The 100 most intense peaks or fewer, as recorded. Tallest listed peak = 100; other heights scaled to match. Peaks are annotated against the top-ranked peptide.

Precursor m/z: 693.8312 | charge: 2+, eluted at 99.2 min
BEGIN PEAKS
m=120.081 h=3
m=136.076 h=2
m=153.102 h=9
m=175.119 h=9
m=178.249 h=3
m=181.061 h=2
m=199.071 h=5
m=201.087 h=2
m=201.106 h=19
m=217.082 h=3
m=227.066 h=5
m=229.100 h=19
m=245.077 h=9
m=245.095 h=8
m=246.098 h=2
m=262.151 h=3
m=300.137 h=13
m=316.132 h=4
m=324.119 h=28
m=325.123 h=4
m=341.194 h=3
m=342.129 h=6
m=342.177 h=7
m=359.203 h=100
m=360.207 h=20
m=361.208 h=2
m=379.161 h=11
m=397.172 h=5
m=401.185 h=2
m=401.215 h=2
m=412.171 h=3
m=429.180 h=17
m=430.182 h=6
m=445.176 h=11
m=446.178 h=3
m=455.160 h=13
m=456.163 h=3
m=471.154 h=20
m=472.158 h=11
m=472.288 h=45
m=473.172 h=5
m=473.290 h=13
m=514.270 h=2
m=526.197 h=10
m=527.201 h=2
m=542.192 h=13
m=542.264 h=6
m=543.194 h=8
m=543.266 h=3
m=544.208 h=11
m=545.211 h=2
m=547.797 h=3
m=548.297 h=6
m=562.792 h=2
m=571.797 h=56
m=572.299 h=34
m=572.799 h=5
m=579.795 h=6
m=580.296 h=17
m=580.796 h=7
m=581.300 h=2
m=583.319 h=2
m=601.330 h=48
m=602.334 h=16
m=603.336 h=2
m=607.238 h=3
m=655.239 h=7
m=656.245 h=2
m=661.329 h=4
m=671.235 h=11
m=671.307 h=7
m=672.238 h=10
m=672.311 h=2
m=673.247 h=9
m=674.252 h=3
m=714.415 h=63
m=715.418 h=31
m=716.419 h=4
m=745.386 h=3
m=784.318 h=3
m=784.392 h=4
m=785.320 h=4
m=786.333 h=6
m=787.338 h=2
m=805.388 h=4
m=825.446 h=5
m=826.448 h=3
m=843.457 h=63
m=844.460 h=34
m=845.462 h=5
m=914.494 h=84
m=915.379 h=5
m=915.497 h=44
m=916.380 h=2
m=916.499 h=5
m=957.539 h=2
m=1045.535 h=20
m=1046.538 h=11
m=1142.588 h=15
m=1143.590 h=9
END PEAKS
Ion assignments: 175.119 y1+, 262.151 y2+, 359.203 y3+, 472.288 y4+, 601.330 y5+, 714.415 y6+, 843.457 y7+, 914.494 y8+, 1045.535 y9+, 1142.588 y10+, 571.797 y10++, 245.077 b2+, 342.129 b3+, 473.172 b4+, 544.208 b5+, 786.333 b7+, 915.379 b8+, 341.194 y3-H2O+, 342.177 y3-NH3+, 583.319 y5-H2O+, 825.446 y7-H2O+, 514.270 y9-H2O++, 562.792 y10-H2O++, 227.066 b2-H2O+, 324.119 b3-H2O+, 455.160 b4-H2O+, 526.197 b5-H2O+, 655.239 b6-H2O+, 217.082 a2+, 445.176 a4+, 201.087 int(AE), 201.106 int(PM-CO), 229.100 int(PM), 300.137 int(PMA), 429.180 int(PMAE), 542.264 int(PMAEL), 671.307 int(PMAELE), 325.123 b3-H2O+ isotope, 360.207 y3+ isotope, 361.208 y3+ 2nd isotope, 430.182 int(PMAE) isotope, 446.178 a4+ isotope, 456.163 b4-H2O+ isotope, 473.290 y4+ isotope, 527.201 b5-H2O+ isotope, 543.266 int(PMAEL) isotope, 545.211 b5+ isotope, 572.299 y10++ isotope, 572.799 y10++ 2nd isotope, 602.334 y5+ isotope, 603.336 y5+ 2nd isotope, 656.245 b6-H2O+ isotope, 672.311 int(PMAELE) isotope, 715.418 y6+ isotope, 716.419 y6+ 2nd isotope, 787.338 b7+ isotope, 826.448 y7-H2O+ isotope, 844.460 y7+ isotope, 845.462 y7+ 2nd isotope, 915.497 y8+ isotope, 916.380 b8+ isotope, 916.499 y8+ 2nd isotope, 1046.538 y9+ isotope, 1143.590 y10+ isotope
Interpretation: EDPMAELEIPSR (high, 99%)
Modified residues: none
Chemical formula: C58H95N15O22S
Matched intensity: 82%
Cleavages seen: 10 of 11
Taxon: Homo sapiens
Specificity: one end was not made by the enzyme
Order not shown by the fragments: E1-D2

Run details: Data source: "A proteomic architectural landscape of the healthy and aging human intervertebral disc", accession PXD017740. Sample source (organism): Homo sapiens. Sample conditions: material: intervertebral disc; extract: 4M guanidine hydrochloride extract, tryptic peptides; fraction: high pH reversed-phase fraction 2. Proteins were cut into peptides with trypsin. How were the spectra acquired? On Orbitrap Fusion Lumos, using HCD.